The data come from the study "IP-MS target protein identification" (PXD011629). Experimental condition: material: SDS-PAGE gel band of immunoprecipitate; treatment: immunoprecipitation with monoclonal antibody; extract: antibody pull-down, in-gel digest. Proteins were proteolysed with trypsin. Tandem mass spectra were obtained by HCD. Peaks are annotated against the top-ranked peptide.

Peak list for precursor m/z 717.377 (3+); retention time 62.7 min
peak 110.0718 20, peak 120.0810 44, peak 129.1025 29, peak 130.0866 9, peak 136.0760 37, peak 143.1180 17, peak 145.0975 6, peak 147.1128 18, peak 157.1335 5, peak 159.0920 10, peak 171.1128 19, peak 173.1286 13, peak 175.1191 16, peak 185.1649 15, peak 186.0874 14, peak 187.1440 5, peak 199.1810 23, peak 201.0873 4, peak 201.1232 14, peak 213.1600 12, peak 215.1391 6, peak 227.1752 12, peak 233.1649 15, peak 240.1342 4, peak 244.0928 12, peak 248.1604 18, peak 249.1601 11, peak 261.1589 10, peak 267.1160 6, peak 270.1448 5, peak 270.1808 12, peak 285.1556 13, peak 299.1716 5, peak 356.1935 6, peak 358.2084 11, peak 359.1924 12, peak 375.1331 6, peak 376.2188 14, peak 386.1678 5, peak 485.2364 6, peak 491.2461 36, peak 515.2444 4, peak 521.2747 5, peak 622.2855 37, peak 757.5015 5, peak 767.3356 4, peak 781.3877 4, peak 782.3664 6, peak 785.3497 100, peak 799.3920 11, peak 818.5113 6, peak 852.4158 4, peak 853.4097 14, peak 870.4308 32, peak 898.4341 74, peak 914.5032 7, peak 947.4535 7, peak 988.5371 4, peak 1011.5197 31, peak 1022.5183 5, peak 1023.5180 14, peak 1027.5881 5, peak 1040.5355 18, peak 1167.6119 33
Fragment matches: {"y_1": 147.1128, "y_2": 248.1604, "y_3": 376.2188, "y_4": 491.2461, "y_5": 622.2855, "y_6": 785.3497, "y_7": 898.4341, "y_8": 1011.5197, "y_10": 1167.6119, "b_2": 171.1128, "b_3": 285.1556, "b_4": 356.1935, "b_5": 485.2364, "b_8": 799.3920, "b_9": 870.4308, "b_11": 1040.5355, "y_1-H2O": 129.1025, "y_1-NH3": 130.0866, "y_3-H2O": 358.2084, "y_3-NH3": 359.1924, "y_6-H2O": 767.3356, "b_8-H2O": 781.3877, "b_8-NH3": 782.3664, "b_9-H2O": 852.4158, "b_9-NH3": 853.4097, "b_11-H2O": 1022.5183, "b_11-NH3": 1023.5180, "a_2": 143.1180, "int. SL-CO": 173.1286, "int. VL-CO": 185.1649, "int. AN": 186.0874, "int. LI-CO": 199.1810, "int. AE": 201.0873, "int. SL": 201.1232, "int. VL": 213.1600, "int. LI": 227.1752, "int. DQ": 244.0928, "int. IGV": 270.1808, "int. LNA": 299.1716, "int. MDQ": 375.1331, "int. ANAE": 386.1678, "imm(Y)": 136.0760}
Rank 1: VANAESLNAIGVLIYMDQTK
P(correct): 0.99
PTMs: none; Molecular formula: C94H156N24O31S; Theoretical neutral mass: 2149.1089 Da; Bonds covered: 16 of 19; Protein: Transferrin receptor protein 1 (TFRC, P02786); Organism: Homo sapiens